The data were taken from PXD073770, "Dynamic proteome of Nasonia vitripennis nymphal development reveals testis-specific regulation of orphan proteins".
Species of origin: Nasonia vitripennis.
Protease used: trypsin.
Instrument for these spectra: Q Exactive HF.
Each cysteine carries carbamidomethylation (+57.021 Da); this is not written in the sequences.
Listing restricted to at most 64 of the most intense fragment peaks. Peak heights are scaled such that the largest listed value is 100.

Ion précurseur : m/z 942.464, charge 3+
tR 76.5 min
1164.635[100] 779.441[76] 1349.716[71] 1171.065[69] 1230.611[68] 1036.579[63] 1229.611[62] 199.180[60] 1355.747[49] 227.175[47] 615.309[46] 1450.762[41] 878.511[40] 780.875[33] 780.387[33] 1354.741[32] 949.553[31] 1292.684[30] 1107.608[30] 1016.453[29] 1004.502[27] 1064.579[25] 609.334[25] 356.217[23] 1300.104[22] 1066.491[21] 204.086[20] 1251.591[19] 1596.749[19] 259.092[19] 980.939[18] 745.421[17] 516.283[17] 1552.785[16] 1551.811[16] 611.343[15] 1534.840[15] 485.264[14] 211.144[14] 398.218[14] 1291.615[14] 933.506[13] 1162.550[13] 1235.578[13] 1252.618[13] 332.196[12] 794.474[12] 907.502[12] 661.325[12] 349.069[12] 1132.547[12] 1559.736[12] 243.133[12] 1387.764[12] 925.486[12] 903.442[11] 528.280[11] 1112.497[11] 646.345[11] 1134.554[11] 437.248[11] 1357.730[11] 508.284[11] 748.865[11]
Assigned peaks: 646.345: y6; 745.421: y7; 1004.502: y10; 1132.547: y12; 1229.611: y13; 615.309: y13(2+); 980.939: y19(2+); 1016.453: y20(2+); 1171.065: y23(2+); 1235.578: y24(2+); 1300.104: y25(2+); 227.175: b2; 356.217: b3; 485.264: b4; 794.474: b7; 1596.749: b14; 1162.550: y23-NH3(2+); 199.180: a2; 1230.611: y13 M+1
Proposed sequence: LLEEPLVAGYCVTEPGAGSDVNGVQTK and a sodium ion in place of a proton (+21.982 Da), position not fixed by the fragments, low, 40%